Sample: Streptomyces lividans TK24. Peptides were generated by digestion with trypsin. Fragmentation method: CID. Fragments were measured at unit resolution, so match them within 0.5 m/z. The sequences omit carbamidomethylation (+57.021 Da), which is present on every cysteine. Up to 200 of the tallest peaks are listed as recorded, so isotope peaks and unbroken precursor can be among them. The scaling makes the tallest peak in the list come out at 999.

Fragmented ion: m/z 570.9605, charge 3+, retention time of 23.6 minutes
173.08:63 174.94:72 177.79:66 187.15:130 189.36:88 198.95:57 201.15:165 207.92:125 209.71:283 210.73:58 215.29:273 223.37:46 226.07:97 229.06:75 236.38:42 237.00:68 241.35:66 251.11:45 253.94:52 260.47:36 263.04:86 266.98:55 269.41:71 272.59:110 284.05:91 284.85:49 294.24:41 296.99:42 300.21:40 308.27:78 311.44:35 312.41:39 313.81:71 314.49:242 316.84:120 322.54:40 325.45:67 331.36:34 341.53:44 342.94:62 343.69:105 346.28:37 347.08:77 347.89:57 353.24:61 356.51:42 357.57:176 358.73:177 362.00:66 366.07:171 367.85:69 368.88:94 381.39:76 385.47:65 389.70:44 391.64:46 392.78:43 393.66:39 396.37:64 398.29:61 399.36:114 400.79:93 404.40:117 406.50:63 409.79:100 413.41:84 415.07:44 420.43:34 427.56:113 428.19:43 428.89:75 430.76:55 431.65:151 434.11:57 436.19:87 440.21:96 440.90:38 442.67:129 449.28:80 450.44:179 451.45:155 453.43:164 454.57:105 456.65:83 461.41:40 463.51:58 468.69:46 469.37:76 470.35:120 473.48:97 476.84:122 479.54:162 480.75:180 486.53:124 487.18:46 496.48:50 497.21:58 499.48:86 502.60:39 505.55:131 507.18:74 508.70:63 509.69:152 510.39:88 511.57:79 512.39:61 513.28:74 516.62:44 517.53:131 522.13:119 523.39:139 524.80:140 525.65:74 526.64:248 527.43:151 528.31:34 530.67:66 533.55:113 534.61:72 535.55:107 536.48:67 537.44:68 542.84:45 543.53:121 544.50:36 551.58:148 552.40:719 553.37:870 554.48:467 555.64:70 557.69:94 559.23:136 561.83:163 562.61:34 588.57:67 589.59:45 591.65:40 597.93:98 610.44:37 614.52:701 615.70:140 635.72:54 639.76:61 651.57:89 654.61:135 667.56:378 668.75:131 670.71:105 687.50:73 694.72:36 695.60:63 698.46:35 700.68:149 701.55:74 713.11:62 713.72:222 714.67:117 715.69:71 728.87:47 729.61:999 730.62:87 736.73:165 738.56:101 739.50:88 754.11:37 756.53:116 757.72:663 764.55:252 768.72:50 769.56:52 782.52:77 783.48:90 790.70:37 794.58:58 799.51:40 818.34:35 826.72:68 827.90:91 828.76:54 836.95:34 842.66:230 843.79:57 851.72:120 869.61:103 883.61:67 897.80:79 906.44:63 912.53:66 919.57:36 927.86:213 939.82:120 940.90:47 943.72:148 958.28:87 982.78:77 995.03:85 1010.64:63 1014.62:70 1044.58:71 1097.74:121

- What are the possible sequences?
  * AEPGNVVTTIDPDVQR (98%)

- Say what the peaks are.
  * 469.37 = b5
* 499.48 = y4-H2O
* 517.53 = y4
* 614.52 = y5
* 615.70 = y5 isotope
* 667.56 = b7
* 668.75 = b7 isotope
* 729.61 = y6
* 730.62 = y6 isotope
* 842.66 = y7
* 843.79 = y7 isotope
* 869.61 = b9
* 943.72 = y8
* 982.78 = b10
* 1097.74 = b11

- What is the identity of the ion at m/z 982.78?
  That's b10 at m/z 982.78, in other words the first 10 residues (AEPGNVVTTI), charge 1+.